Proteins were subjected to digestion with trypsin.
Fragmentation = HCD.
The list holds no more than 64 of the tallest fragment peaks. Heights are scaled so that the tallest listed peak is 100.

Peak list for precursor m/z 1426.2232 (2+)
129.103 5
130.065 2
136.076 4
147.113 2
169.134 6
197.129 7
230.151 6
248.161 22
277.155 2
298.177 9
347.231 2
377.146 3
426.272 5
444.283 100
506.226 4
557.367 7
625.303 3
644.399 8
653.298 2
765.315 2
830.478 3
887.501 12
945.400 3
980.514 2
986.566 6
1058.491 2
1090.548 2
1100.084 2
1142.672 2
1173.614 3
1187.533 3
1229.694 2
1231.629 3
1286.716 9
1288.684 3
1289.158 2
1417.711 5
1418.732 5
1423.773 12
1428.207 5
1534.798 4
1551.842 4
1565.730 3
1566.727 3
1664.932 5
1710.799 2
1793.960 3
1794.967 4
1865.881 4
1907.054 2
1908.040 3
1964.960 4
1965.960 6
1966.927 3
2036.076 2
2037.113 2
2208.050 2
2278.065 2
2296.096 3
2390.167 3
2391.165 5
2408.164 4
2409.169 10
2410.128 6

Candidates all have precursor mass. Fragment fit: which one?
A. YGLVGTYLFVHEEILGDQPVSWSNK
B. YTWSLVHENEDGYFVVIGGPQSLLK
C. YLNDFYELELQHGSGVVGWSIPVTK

C

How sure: 99%
Annotation: 129.103 = y1-H2O, 136.076 = Imm-Y, 147.113 = y1, 169.134 = int PV-CO, 197.129 = int PV, 230.151 = y2-H2O, 248.161 = y2, 277.155 = b2, 298.177 = int SIP, 347.231 = y3, 377.146 = int NDF, 426.272 = y4-H2O, 444.283 = y4, 506.226 = b4, 557.367 = y5, 625.303 = a5, 644.399 = y6, 653.298 = b5, 830.478 = y7, 887.501 = y8, 945.400 = b7, 986.566 = y9, 1058.491 = b8, 1100.084 = y20^2+, 1142.672 = y11, 1173.614 = y21^2+, 1187.533 = b9, 1229.694 = y12, 1286.716 = y13, 1417.711 = precursor-NH3^2+, 1423.773 = y14, 1534.798 = y15-NH3, 1551.842 = y15, 1565.730 = b12, 1566.727 = b12 13C, 1664.932 = y16, 1793.960 = y17, 1794.967 = y17 13C, 1865.881 = b16, 1907.054 = y18, 1964.960 = b17, 1965.960 = b17 13C, 2036.076 = y19, 2208.050 = b19, 2278.065 = b20-NH3, 2390.167 = b21-H2O, 2391.165 = b21-H2O 13C, 2408.164 = b21, 2409.169 = b21 13C